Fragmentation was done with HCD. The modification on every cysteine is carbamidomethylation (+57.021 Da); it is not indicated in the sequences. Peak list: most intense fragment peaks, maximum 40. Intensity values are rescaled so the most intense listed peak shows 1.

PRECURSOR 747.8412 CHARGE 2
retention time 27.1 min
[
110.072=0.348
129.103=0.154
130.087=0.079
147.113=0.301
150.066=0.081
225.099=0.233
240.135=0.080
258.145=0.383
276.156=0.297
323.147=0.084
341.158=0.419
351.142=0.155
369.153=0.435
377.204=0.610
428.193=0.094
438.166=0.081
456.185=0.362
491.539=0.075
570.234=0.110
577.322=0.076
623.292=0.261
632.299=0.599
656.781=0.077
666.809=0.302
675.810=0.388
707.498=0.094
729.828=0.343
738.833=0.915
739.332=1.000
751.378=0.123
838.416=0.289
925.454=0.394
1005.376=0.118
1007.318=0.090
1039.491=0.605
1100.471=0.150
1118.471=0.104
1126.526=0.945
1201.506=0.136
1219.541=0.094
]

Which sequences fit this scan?
GSSHSNSSSSSLTEK
Est. probability: 0.99
Close rivals: none

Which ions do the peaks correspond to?
mz,ion
110.072,imm. H
129.103,y1-H2O
130.087,y1-NH3
147.113,y1
225.099,int. SH
258.145,y2-H2O
276.156,y2
341.158,a4
351.142,b4-H2O
369.153,b4
377.204,y3
428.193,a5
438.166,b5-H2O
456.185,b5
570.234,b6
577.322,y5
623.292,y12-H2O^2+
632.299,y12^2+
666.809,y13-H2O^2+
675.810,y13^2+
738.833,precursor-H2O^2+
739.332,precursor-NH3^2+
751.378,y7
838.416,y8
925.454,y9
1005.376,b11
1039.491,y10
1100.471,b12-H2O
1118.471,b12
1126.526,y11
1201.506,b13-H2O
1219.541,b13

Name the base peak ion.
m/z: 739.332 | Ion: precursor-NH3^2+ | Description: the whole peptide after loss of ammonia

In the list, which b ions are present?
b4, b5, b6, b11, b12 and b13.